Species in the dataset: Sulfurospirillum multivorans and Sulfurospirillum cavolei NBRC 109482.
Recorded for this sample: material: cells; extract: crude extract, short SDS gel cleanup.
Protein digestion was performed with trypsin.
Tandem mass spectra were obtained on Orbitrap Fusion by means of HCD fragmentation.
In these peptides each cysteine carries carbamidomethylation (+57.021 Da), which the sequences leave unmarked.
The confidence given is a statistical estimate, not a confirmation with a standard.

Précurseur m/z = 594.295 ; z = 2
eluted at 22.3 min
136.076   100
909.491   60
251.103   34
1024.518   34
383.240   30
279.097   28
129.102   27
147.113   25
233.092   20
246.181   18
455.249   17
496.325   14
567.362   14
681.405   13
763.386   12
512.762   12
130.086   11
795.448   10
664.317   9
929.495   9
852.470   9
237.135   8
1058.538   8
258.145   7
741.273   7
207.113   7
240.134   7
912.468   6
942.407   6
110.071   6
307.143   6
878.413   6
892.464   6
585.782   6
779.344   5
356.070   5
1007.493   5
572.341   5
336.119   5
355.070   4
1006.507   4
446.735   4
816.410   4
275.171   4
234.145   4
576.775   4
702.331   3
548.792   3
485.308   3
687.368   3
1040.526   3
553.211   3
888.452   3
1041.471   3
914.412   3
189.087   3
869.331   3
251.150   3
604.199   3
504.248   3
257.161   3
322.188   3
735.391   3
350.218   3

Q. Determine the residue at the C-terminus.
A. Lysine (K).

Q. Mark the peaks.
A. 147.113 is y1; 246.181 is y2; 383.240 is y3; 496.325 is y4; 567.362 is y5; 681.405 is y6; 795.448 is y7; 852.470 is y8; 909.491 is y9; 455.249 is y9^2; 1024.518 is y10; 512.762 is y10^2; 279.097 is b2; 336.119 is b3; 942.407 is b9; 1041.471 is b10; 129.102 is y1-H2O; 130.086 is y1-NH3; 892.464 is y9-NH3; 446.735 is y9-NH3^2; 1006.507 is y10-H2O; 1007.493 is y10-NH3; 504.248 is y10-NH3^2; 604.199 is b6-NH3; 251.103 is a2; 914.412 is a9; 585.782 is prec-NH3^2; 237.135 is int HV; 251.150 is int LH; 322.188 is int ALH; 350.218 is int LHV; 110.071 is imm H; 136.076 is imm Y

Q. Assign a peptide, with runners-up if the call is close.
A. YDGGNNALHVK
P(correct): 99%
Probably mixed in: KELEDSPIQK, charge 2, m/z 593.82; its peaks: 258.145 is b2; 275.171 is y2; 485.308 is y4; 572.341 is y5; 687.368 is y6; 702.331 is b6; 816.410 is y7; 912.468 is b8; 929.495 is y8; 1040.526 is b9; 1058.538 is y9